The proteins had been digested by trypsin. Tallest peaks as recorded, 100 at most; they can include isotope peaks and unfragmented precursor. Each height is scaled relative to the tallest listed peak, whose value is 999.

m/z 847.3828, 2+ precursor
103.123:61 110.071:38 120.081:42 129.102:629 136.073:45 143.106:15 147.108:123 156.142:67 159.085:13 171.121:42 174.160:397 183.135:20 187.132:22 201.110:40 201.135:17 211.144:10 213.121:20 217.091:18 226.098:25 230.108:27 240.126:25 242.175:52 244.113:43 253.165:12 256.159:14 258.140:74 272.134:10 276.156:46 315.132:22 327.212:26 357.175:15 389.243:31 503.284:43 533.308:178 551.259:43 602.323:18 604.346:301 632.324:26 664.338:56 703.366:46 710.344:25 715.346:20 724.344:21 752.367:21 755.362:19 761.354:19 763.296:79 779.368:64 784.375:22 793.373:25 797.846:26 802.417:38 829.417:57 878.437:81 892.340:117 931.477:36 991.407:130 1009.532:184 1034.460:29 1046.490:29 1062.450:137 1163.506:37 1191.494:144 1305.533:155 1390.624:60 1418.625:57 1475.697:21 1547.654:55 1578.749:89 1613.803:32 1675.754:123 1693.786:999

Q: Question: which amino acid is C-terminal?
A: Lysine (K).

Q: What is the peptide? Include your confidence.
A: DRDNFDEVAENLEK (0.99)

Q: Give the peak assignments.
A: immonium F (120.081), y1-H2O (129.102), b2 (272.134), y2 (276.156), AEN internal (315.132), ENL internal (357.175), y3 (389.243), y4 (503.284), y5 (632.324), y6 (703.366), b6 (763.296), y7 (802.417), b7 (892.340), y8 (931.477), b8 (991.407), a9 (1034.460), y9 (1046.490), b9 (1062.450), b10 (1191.494), b11 (1305.533), a12 (1390.624), b12 (1418.625), b13 (1547.654), y13 (1578.749)

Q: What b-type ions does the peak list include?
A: b2, b6, b7, b8, b9, b10, b11, b12 and b13.